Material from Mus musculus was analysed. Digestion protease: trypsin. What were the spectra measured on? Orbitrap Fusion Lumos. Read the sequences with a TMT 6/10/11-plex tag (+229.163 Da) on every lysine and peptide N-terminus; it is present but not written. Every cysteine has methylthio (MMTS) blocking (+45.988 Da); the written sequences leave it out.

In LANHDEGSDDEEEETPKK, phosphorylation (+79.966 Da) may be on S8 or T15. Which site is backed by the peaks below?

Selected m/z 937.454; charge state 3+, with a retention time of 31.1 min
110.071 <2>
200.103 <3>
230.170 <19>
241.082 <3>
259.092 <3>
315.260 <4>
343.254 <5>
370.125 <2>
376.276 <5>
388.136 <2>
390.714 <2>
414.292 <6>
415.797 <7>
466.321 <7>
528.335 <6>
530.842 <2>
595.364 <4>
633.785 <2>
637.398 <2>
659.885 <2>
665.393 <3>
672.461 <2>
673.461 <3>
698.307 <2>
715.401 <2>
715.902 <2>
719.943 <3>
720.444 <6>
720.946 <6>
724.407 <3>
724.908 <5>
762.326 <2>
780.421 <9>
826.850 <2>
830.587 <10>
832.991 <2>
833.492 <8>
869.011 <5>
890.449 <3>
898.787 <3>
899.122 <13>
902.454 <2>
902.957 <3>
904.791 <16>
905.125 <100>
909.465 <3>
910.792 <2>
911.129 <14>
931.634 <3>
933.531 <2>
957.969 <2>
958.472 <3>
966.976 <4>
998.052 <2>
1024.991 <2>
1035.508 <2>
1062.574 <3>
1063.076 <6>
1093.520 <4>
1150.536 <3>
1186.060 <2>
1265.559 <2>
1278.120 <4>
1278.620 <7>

A modification at S8 accounts for y4(2+) at 466.321, y6(2+) at 595.364 and y4 at 931.634, whereas one at T15 does not. Assigned site S8: LANHDEGS(ph)DDEEEETPKK.

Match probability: 99%
Labelled peaks: cleaved tag 230.170, parent-98(3+) 904.791, y3 830.587, b5 780.421, y4(2+) 466.321, y3(2+) 415.797, b3 528.335, b2 414.292, b1 343.254, y1 376.276, y8(2+) M+1 724.908, y6(2+) 595.364, y13-98(2+) 966.976, a1 315.260, y4 931.634, b9-98 1150.536, b4 665.393, y8(2+) 724.407, b6 909.465, y12-98(2+) M+1 902.957, imm. H 110.071, y8-18(2+) M+1 715.902, y5(2+) 530.842, y12-98(2+) 902.454, EEE-18 internal 370.125, a4 637.398, y7(2+) 659.885, b10-98 1265.559, b8-98 1035.508, b13-98(2+) 826.850, b5(2+) 390.714, EEE internal 388.136, y8-18(2+) 715.401, b12-98(2+) 762.326